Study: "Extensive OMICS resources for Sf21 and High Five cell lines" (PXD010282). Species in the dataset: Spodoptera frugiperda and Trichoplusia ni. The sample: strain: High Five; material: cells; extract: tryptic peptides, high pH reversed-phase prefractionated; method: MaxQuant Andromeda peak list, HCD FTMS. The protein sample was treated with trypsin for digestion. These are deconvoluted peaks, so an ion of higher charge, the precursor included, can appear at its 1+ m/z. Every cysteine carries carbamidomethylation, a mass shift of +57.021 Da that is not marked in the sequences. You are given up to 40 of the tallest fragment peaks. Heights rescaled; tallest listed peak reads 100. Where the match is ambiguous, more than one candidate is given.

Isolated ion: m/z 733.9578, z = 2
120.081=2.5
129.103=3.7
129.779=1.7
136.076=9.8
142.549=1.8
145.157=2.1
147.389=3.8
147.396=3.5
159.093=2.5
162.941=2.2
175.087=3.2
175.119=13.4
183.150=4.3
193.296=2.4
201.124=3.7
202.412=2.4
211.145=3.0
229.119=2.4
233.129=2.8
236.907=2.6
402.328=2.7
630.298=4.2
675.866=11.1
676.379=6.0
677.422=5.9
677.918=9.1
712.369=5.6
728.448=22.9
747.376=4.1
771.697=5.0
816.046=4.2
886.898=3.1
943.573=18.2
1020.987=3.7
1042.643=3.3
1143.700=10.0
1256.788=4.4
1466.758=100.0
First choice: IPITVSKPIVPFR (almost certain, 99%)
PTMs: none | Elemental formula: C71H119N17O16 | Theoretical neutral mass: 1465.9021 Da | Intensity explained: 33% | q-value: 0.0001 | Source protein: Ribosome assembly protein 1 (LOC113503609, A0A7E5WLA0) | Location: 663-675 | Protein's organism: Trichoplusia ni | Measured neutral mass: 1465.901 Da
Identified fragments: 175.119 [y1], 728.448 [y6], 943.573 [y8], 1042.643 [y9], 1143.700 [y10], 1256.788 [y11], 677.422 [y12^2+], 211.145 [b2], 183.150 [a2], 120.081 [imm F], 677.918 [y12^2+ iso1]